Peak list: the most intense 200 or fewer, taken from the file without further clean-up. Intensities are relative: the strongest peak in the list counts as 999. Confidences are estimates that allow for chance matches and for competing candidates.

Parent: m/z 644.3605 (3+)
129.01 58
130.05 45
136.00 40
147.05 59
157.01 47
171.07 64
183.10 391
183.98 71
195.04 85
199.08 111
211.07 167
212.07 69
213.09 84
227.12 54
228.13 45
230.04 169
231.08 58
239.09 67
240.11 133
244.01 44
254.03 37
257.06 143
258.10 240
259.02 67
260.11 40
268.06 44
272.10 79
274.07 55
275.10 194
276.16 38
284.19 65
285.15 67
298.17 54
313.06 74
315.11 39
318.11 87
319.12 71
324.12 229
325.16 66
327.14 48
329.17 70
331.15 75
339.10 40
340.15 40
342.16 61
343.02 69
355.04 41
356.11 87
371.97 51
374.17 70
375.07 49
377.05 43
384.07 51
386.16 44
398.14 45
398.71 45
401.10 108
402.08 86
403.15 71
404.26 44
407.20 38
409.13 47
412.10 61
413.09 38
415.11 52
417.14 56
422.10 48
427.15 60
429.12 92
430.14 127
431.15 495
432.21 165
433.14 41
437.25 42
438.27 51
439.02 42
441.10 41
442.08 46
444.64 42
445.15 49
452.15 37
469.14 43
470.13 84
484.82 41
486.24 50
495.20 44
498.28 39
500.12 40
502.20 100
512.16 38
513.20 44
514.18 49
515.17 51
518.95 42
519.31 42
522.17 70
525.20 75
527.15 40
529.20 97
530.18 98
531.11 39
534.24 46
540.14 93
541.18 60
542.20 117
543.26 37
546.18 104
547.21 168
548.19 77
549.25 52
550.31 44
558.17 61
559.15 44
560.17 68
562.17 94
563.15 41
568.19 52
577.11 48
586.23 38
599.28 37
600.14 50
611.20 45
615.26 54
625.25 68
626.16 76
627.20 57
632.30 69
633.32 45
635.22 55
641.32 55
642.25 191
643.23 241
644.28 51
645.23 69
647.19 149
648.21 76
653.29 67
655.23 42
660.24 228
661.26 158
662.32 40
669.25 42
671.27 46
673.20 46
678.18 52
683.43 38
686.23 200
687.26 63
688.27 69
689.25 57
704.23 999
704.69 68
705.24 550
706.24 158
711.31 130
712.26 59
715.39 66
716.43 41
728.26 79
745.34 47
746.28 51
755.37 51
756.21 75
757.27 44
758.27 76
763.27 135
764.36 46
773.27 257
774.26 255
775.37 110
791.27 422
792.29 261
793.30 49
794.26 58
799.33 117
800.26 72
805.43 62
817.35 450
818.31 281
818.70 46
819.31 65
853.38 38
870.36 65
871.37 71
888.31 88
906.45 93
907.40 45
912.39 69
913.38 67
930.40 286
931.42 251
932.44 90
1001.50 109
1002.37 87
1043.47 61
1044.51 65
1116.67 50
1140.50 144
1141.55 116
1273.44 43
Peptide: TQFGLLMPILLGTDGVQK
Reliability: high, 99%
Intensity explained: 38%; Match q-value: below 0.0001; Residues the ladder does not order: T1-Q2, G4-L5
Fragment ions: y(1)+ 147.05, b(2)+ 230.04, y(2)-H2O+ 257.06, y(2)+ 275.10, y(6)++ 324.12, y(3)-H2O+ 356.11, y(3)+ 374.17, b(3)+ 377.05, y(4)+ 431.15, y(4)+ iso1 432.21, b(5)-H2O+ or y(5)-NH3+ 529.20, b(5)-NH3+ 530.18, b(5)-NH3+ iso1 531.11, y(5)+ 546.18, b(5)+ 547.21, b(5)+ iso1 548.19, b(6)-H2O+ 642.25, y(6)+ 647.19, y(6)+ iso1 648.21, b(6)+ 660.24, y(7)-H2O+ 686.23, y(7)+ 704.23, a(7)+ 763.27, b(7)-H2O+ 773.27, b(7)+ 791.27, b(7)+ iso1 792.29, y(8)-H2O+ 799.33, y(8)-H2O+ iso1 800.26, y(8)+ 817.35, y(8)+ iso1 818.31, b(8)+ 888.31, y(17)-H2O++ 906.45, y(9)+ 930.40, b(9)+ 1001.50, b(9)+ iso1 1002.37, y(10)+ 1043.47, y(11)+ 1140.50, y(11)+ iso1 1141.55

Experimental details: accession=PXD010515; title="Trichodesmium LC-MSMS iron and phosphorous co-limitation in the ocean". The biological source of the sample is Trichodesmium erythraeum IMS101. Recorded for this sample: strain: IMS101. The sample was digested using trypsin. The experiment used Orbitrap Fusion as its mass spectrometer. Fragment tolerance: 0.5 m/z.